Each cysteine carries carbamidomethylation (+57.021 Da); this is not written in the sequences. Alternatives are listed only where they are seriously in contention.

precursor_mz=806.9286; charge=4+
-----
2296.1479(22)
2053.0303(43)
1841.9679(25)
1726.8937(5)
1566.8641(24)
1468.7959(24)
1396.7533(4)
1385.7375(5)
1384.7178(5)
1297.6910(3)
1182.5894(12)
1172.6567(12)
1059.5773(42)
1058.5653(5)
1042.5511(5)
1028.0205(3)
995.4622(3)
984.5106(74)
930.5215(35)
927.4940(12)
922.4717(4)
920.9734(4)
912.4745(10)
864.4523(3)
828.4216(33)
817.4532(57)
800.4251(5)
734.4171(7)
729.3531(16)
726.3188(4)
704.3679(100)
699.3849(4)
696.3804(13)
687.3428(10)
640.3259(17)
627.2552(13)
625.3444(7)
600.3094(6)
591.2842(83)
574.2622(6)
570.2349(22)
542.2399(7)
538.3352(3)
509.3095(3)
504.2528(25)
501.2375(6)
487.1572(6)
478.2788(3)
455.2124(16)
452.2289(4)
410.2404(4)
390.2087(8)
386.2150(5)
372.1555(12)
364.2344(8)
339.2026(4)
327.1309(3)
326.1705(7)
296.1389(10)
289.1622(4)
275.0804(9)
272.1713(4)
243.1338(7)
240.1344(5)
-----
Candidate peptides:
#1 ILHNFASFKPAAVAVCNPDIELLISNTNR - 99%
Mass error: +1.3 ppm; Share of listed intensity explained: 65%; Backbone bonds with an ion: 20 of 28; Organism: Sordaria macrospora
Assignments: 240.1344 internal PAA, 243.1338 internal IE, 275.0804 internal CN, 289.1622 y2, 326.1705 internal PDI, 327.1309 internal NPD, 339.2026 internal PAAV, 364.2344 b3, 390.2087 y3, 410.2404 internal PAAVA, 455.2124 internal PDIE, 478.2788 b4, 487.1572 internal CNPD, 504.2528 y4, 509.3095 internal PAAVAV, 574.2622 y5-NH3, 591.2842 y5, 625.3444 b5, 687.3428 y6-NH3, 696.3804 b6, 704.3679 y6, 734.4171 b14++, 800.4251 y7-NH3, 817.4532 y7, 912.4745 b8-H2O, 920.9734 b17++, 930.5215 y8, 1042.5511 y9-NH3, 1058.5653 b9, 1059.5773 y9, 1172.6567 y10, 1297.6910 b12, 1384.7178 y12, 1396.7533 b13, 1468.7959 b27++, 1566.8641 b15, 1726.8937 b16, 2053.0303 b19

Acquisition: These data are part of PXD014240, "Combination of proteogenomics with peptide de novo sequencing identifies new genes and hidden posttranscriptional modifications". Species: Sordaria macrospora. The protein sample was treated with trypsin for digestion.